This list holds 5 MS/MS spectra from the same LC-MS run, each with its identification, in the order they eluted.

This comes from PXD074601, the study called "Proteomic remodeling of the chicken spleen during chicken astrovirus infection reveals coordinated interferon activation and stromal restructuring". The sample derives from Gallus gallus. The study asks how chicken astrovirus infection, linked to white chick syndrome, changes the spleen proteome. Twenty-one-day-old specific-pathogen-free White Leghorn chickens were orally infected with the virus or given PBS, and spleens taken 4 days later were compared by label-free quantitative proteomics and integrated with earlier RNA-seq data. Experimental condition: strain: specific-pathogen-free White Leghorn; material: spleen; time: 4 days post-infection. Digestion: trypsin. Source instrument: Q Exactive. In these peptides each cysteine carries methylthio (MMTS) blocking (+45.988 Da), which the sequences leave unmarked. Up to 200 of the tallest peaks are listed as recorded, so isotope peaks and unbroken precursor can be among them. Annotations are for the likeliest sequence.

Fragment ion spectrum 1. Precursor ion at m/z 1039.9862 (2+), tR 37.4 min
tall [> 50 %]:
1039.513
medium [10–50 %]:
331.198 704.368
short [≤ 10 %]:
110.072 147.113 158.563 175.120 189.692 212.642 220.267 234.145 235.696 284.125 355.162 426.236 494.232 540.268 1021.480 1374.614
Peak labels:
- y(1), 147.113
- y(2), 234.145
- y(4), 494.232
- y(6), 704.368
- b(3), 284.125
- b(4), 355.162
- b(11), 1021.480
- b(14), 1374.614
- immonium H, 110.072
Top hit: APDAVHNTGSADTHPLMESK with an M+1 precursor
ID confidence: very likely, 90%
Modifications: none | Elemental formula: C86H136N26O32S | Theoretical neutral mass: 2076.9535 Da | Taxon: Gallus gallus

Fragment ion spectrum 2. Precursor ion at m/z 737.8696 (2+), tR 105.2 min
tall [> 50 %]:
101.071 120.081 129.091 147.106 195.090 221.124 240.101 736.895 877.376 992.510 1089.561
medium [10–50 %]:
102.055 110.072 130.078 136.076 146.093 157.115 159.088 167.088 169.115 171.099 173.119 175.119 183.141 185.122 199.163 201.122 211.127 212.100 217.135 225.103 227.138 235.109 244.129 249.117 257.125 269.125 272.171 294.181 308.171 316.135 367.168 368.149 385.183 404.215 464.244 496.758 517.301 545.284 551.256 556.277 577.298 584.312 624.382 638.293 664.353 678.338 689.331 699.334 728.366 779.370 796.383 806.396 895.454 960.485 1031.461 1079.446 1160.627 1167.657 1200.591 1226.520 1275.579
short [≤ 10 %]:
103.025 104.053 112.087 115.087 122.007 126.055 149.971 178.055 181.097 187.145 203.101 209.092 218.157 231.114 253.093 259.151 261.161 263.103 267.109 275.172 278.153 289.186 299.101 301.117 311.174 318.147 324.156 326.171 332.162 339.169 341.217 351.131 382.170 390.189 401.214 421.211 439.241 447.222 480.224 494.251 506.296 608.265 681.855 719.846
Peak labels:
- y(2), 294.181
- y(4), 556.277
- y(7), 895.454
- y(8), 992.510
- y(8)++, 496.758
- y(9), 1089.561
- y(9)++, 545.284
- b(2), 257.125
- b(3), 385.183
- y(10)-NH3, 1200.591
- b(2)-NH3, 240.101
- b(3)-H2O, 367.168
- a(1), 101.071
- parent-H2O++, 728.366
- internal PPE, 324.156
- internal PPPE, 421.211
- internal PPEIF, 584.312
- internal PPEIFD, 699.334
- immonium E, 102.055
- immonium F, 120.081
Top hit: QQQPPPEIFDFK with an M+1 precursor
ID confidence: near certain, 99%
Modifications: none | Elemental formula: C69H100N16O20 | Theoretical neutral mass: 1472.7300 Da | Taxon: Gallus gallus

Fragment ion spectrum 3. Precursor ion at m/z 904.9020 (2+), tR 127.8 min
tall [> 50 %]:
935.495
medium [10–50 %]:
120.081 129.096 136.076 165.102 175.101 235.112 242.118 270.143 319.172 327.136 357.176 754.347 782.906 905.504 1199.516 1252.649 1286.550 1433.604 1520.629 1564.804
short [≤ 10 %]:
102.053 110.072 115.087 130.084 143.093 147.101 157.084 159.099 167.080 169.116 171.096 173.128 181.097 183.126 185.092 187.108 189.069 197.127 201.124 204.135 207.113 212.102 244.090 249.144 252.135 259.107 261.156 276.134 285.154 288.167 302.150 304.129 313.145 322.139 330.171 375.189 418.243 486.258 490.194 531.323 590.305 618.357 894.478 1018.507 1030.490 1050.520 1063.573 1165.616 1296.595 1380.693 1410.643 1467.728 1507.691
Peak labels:
- y(3), 319.172
- y(4), 418.243
- y(5), 531.323
- y(6), 618.357
- y(9), 935.495
- y(10), 1050.520
- y(11), 1199.516
- y(12), 1286.550
- y(13), 1433.604
- b(4), 375.189
- b(3)-H2O, 270.143
- b(4)-H2O, 357.176
- internal SL-CO, 173.128
- internal SL, 201.124
- internal SFS-H2O, 304.129
- internal SFS, 322.139
- immonium F, 120.081
- immonium Y, 136.076
Top hit: SSLSFSCDPGYSLVGSR with an M+1 precursor
ID confidence: near certain, 99%
Modifications: only the fixed ones | Elemental formula: C76H118N20O27S2 | Theoretical neutral mass: 1806.7917 Da | Taxon: Gallus gallus

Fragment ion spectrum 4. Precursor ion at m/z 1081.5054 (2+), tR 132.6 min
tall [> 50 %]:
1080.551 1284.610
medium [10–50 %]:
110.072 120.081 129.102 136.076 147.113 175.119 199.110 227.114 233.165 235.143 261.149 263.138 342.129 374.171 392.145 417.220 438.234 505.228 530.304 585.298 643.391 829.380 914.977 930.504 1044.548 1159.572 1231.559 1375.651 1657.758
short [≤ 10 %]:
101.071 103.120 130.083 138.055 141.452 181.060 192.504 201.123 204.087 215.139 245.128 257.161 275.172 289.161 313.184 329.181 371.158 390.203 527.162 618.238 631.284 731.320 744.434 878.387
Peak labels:
- y(1), 147.113
- y(2), 275.172
- y(3), 438.234
- y(4), 585.298
- y(11), 1284.610
- y(14), 1657.758
- y(14)++, 829.380
- b(3), 390.203
- b(4), 505.228
- b(6), 731.320
- b(7), 878.387
- y(1)-H2O, 129.102
- y(2)-H2O, 257.161
- a(2), 233.165
- internal EDP, 342.129
- internal PASD, 371.158
- internal PEF, 374.171
- internal FED, 392.145
- immonium Q, 101.071
- immonium F, 120.081
- immonium Y, 136.076
Top hit: LFEDPEFPASDESLFYQK
ID confidence: very likely, 90%
Modifications: none | Elemental formula: C101H140N20O33 | Theoretical neutral mass: 2160.9892 Da | Taxon: Gallus gallus

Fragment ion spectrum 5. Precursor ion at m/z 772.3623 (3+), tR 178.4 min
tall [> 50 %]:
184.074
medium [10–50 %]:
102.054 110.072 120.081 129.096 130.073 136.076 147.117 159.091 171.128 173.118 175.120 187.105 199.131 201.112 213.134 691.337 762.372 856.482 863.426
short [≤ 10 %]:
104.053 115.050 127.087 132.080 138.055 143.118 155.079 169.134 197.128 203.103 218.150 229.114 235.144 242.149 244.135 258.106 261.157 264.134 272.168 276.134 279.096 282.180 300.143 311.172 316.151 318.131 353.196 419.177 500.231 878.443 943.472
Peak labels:
- y(1), 175.120
- y(6), 691.337
- y(7), 762.372
- y(8), 863.426
- b(2), 203.103
- b(3), 318.131
- b(4), 419.177
- b(5)-H2O, 500.231
- internal DTV, 316.151
- immonium E, 102.054
- immonium Y, 136.076
Top hit: TTDTVVLGEYDQETASSDVQR with an M+1 precursor
ID confidence: very likely, 90%
Modifications: none | Elemental formula: C95H152N26O41 | Theoretical neutral mass: 2313.0608 Da | Taxon: Gallus gallus